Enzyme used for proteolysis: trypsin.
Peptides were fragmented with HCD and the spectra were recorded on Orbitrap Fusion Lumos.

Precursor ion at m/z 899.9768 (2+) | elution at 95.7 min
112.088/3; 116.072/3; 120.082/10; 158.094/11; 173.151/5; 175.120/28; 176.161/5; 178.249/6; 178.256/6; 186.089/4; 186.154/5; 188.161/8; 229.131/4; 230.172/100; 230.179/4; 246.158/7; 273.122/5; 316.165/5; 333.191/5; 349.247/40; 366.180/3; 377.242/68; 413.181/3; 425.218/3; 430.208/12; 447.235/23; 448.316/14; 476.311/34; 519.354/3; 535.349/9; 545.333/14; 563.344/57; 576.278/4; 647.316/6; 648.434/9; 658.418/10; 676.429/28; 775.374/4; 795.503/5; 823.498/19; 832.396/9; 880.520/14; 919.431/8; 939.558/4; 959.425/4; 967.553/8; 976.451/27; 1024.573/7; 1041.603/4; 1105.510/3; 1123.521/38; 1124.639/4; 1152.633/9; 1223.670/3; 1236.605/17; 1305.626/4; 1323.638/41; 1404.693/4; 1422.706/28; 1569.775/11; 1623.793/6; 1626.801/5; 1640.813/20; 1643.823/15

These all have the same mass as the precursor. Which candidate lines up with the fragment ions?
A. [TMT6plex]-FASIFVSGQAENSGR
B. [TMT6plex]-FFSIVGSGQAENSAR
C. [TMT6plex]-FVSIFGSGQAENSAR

[TMT6plex]-FVSIFGSGQAENSAR, labeled C.

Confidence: 0.99
Peak identities: R-NH3 immonium 112.088 | F immonium 120.082 | y_1-NH3+ 158.094 | y_1+ 175.120 | int. GQ 186.089 | y_2-NH3+ 229.131 | whole tag 230.172 | y_2+ 246.158 | int. SGQ 273.122 | y_3-NH3+ 316.165 | y_3+ 333.191 | a_1+ 349.247 | b_1+ 377.242 | y_4-NH3+ 430.208 | y_4+ 447.235 | a_2+ 448.316 | b_2+ 476.311 | a_3+ 535.349 | b_3-H2O+ 545.333 | b_3+ 563.344 | y_5+ 576.278 | y_6+ 647.316 | a_4+ 648.434 | b_4-H2O+ 658.418 | b_4+ 676.429 | y_7+ 775.374 | a_5+ 795.503 | b_5+ 823.498 | y_8+ 832.396 | b_6+ 880.520 | y_9+ 919.431 | a_7+ 939.558 | y_10-NH3+ 959.425 | b_7+ 967.553 | y_10+ 976.451 | b_8+ 1024.573 | y_11-H2O+ 1105.510 | y_11+ 1123.521 | a_9+ 1124.639 | b_9+ 1152.633 | b_10+ 1223.670 | y_12+ 1236.605 | y_13-H2O+ 1305.626 | y_13+ 1323.638 | y_14-H2O+ 1404.693 | y_14+ 1422.706